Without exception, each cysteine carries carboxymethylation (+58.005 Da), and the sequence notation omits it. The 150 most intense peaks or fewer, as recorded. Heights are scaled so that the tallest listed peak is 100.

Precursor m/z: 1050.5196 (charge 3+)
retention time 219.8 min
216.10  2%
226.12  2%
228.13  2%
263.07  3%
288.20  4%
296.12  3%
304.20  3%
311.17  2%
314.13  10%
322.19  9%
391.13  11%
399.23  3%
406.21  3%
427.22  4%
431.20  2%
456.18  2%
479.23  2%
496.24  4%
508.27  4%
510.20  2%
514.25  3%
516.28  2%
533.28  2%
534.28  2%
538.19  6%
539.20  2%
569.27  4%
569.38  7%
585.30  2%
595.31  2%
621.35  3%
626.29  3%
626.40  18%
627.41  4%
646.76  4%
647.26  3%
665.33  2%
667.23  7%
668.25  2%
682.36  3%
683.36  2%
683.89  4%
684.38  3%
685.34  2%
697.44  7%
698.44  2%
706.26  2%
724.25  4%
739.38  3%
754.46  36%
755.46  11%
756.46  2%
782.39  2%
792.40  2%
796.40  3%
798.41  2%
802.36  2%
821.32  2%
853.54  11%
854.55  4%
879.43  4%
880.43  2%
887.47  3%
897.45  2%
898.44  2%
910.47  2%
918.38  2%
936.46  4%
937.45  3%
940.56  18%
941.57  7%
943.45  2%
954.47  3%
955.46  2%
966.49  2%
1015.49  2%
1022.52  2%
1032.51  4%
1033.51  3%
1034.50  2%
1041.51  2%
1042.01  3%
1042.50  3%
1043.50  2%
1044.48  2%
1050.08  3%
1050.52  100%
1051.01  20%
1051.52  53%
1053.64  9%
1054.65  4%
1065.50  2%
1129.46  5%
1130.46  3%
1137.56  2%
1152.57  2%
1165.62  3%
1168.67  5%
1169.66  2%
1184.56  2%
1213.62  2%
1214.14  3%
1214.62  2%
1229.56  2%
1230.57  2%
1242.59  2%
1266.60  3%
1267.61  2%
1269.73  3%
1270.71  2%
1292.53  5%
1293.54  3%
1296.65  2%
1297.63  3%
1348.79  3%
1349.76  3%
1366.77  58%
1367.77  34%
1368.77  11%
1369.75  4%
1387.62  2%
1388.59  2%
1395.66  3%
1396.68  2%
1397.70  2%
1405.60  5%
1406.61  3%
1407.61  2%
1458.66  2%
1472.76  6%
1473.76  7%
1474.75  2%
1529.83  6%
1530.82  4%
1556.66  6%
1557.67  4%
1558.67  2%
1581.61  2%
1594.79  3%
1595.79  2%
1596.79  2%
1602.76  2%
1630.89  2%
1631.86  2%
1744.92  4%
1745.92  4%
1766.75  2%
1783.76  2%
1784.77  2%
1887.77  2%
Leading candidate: M[+15.9949]DQFEGPPPNYINTYPTDLSVGAGPAILR
Probability correct: 90%
Other possibilities: none found
Mods: oxidation on M1; Theoretical neutral mass: 3148.5176 Da; Matched intensity: 46%; Source protein: Dmx like 2 (DMXL2, A0A8I3W6V3); Position in protein: 2562-2590; Precursor neutral mass: 3148.537 Da
Annotated peaks:
216.10 internal NT
226.12 internal AGP
228.13 internal IN
263.07 b2
288.20 y2
296.12 internal PTD-H2O
314.13 internal PTD
391.13 b3
406.21 internal PPPN
427.22 internal PTDL
510.20 a4
514.25 internal PTDLS
538.19 b4
539.20 b4 isotope
569.27 internal PPPNY
569.38 y5
585.30 internal PPNYI
626.40 y6
667.23 b5
682.36 internal PPPNYI
683.36 internal PPPNYI isotope
683.89 y14 2+
697.44 y7
698.44 y7 isotope
706.26 b6-H2O
724.25 b6
754.46 y8
755.46 y8 isotope
821.32 b7
940.56 y10
941.57 y10 isotope
1053.64 y11
1054.65 y11 isotope
1129.46 b10
1130.46 b10 isotope
1168.67 y12
1269.73 y13
1292.53 b11
1366.77 y14
1367.77 y14 isotope
1368.77 y14 2nd isotope
1388.59 b12-NH3
1405.60 b12
1406.61 b12 isotope
1407.61 b12 2nd isotope
1529.83 y15
1630.89 y16
1744.92 y17
1745.92 y17 isotope
1766.75 b15-NH3
1783.76 b15
1784.77 b15 isotope

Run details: The study's record names Callithrix jacchus and Mus musculus. Conditions of this sample: health: normal; time: adult; extract: postsynaptic density fraction. The proteins underwent trypsin digestion. The peptide ions were fragmented by HCD; the mass spectrometer was Q Exactive HF-X.